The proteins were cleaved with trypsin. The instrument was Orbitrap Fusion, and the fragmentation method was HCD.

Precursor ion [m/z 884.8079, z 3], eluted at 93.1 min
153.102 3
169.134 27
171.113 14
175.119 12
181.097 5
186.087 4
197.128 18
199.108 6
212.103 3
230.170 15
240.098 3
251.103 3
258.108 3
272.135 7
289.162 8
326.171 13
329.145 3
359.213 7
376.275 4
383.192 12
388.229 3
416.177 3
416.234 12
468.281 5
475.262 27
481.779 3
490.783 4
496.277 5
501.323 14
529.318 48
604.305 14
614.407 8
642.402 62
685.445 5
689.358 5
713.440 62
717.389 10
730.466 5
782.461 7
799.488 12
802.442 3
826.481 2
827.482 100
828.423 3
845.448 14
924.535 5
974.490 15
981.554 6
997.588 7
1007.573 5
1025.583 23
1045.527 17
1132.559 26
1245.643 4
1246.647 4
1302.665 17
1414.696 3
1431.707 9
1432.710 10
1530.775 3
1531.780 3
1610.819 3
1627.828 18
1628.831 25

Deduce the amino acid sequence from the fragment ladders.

With m/z 884.8079 and charge 3+, the precursor has a neutral mass of 2651.402 Da.

y fragments, read from the C-terminus, starting with one water and one proton (19.018):
y1 175.119: +156.101 = R
y2 289.162: +114.043 = N
y3 388.229: +99.067 = V
y4 475.262: +87.033 = S
y5 604.305: +129.043 = E
y6 717.389: +113.084 = L/I
y7 845.448: +128.059 = Q
y8 974.490: +129.042 = E
y9 1045.527: +71.037 = A
y10 1132.559: +87.032 = S
y11 1245.643: +113.084 = L/I
y12 1302.665: +57.022 = G
y13 1431.707: +129.042 = E
y14 1530.775: +99.068 = V
y15 1627.828: +97.053 = P
Step from the last y ion to MH+: 1024.58 = an unassigned stretch

b series, read from the N-terminus, beginning at a proton (1.007):
b1 359.213: +358.206 = E with the terminal +229.16
b2 416.234: +57.021 = G
b3 529.318: +113.084 = L/I
b4 642.402: +113.084 = L/I
b5 713.440: +71.038 = A
b6 827.482: +114.042 = N
b7 924.535: +97.053 = P
b8 1025.583: +101.048 = T

The spectrum is assigned to [TMT6plex]-EGLLANPTPVEGLSAEQIESVNR, calculated mass 2651.397 Da. The mass differences alone cannot distinguish L from I.

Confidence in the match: confident
Assigned peaks:
internal PV-CO: 169.134
internal GL: 171.113
y1: 175.119
internal PT-H2O: 181.097
internal AN: 186.087
internal PV: 197.128
internal PT: 199.108
internal NP: 212.103
intact tag: 230.170
internal EQ-H2O: 240.098
internal EQ: 258.108
y2-NH3: 272.135
y2: 289.162
internal PVE: 326.171
internal AEQ: 329.145
b1: 359.213
internal PVEG: 383.192
y3: 388.229
internal SAEQ: 416.177
b2: 416.234
y4: 475.262
internal PVEGL: 496.277
a3: 501.323
b3: 529.318
y5: 604.305
a4: 614.407
b4: 642.402
a5: 685.445
b5: 713.440
y6: 717.389
a6: 799.488
b6: 827.482
y7-NH3: 828.423
y7: 845.448
b7: 924.535
y8: 974.490
a8: 997.588
b8-H2O: 1007.573
b8: 1025.583
y9: 1045.527
y10: 1132.559
y11: 1245.643
y11 isotope: 1246.647
y12: 1302.665
y13: 1431.707
y13 isotope: 1432.710
y14: 1530.775
y14 isotope: 1531.780
y15: 1627.828
y15 isotope: 1628.831